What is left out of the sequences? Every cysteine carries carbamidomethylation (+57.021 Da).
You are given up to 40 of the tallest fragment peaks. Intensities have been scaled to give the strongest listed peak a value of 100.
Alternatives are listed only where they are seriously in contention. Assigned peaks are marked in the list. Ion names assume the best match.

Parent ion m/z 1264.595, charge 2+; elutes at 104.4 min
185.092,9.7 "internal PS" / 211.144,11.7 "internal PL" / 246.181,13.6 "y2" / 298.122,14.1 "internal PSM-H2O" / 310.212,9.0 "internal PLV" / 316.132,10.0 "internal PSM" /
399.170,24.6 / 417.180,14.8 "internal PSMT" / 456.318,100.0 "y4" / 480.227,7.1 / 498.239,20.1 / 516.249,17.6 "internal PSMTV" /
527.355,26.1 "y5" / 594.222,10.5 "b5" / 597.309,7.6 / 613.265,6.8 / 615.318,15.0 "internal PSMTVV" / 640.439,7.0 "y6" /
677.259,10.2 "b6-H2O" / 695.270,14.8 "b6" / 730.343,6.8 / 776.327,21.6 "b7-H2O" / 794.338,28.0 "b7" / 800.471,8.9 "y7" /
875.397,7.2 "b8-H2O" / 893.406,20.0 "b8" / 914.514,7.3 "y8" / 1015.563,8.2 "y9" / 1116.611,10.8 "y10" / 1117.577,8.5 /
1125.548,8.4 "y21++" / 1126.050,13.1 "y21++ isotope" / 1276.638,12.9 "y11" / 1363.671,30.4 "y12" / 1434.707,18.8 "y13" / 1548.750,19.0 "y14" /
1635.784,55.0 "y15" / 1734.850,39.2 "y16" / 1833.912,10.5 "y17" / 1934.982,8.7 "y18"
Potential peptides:
* YDPSMTVVSNASCTTNCLAPLVK (almost certain, 99%)
Formula: C106H174N28O37S3
Monoisotopic mass: 2527.1757 Da
Intensity explained: 88%
Bonds covered: 17 of 22
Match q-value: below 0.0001
From protein: Glyceraldehyde-3-phosphate dehydrogenase (NEMVEDRAFT_v1g243086, A7S5Y2)
Protein positions: 138-160
Organism: Nematostella vectensis
Residues whose order the peaks leave open: Y1-D2, P3-M5, P20-L21, V22-K23

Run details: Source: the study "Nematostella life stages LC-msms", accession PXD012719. The sample derives from Nematostella vectensis. For digestion, trypsin was used. MS2 spectra: HCD, acquired on Q Exactive.